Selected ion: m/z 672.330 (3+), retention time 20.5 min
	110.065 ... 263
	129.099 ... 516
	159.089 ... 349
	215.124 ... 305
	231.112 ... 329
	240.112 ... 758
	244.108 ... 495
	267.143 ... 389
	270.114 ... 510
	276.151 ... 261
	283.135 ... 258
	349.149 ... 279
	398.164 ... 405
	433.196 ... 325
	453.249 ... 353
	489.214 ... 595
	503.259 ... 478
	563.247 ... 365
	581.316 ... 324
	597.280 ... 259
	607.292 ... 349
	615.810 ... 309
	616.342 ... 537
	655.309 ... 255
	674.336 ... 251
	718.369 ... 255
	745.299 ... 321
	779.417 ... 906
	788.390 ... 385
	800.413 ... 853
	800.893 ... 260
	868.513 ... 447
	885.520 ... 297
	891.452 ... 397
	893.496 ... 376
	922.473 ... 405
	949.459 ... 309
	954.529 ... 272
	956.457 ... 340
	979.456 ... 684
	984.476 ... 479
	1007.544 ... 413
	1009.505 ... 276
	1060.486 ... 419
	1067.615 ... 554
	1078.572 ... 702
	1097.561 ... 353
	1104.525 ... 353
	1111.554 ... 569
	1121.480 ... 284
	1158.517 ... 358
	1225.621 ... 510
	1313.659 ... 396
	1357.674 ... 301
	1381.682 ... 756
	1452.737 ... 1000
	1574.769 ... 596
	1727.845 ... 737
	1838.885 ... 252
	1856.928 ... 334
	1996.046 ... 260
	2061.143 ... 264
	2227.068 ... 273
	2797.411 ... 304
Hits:
1) GTEQFASMRDLYIKNGQG | very strong
Modifications: none
Monoisotopic mass: 2013.9578 Da
Explained intensity: 32%
Bond coverage: 10 of 17
Neutral mass: 2013.968 Da
Interpreted peaks: 503.259 (y_5), 616.342 (y_6), 779.417 (y_7), 1007.544 (y_9), 1381.682 (y_12), 1452.737 (y_13), 800.413 (y_14 2+), 1727.845 (y_15), 1856.928 (y_16), 979.456 (y_17 2+), 563.247 (b_5), 718.369 (y_13-NH3 2+), 1838.885 (y_16-H2O), 270.114 (b_3-H2O), 398.164 (b_4-H2O)

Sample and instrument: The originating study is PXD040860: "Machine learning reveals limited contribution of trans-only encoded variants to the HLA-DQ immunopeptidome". The sample was obtained from Homo sapiens. Enzyme: none (no digestion step). Mass spectrometer used: TripleTOF 5600.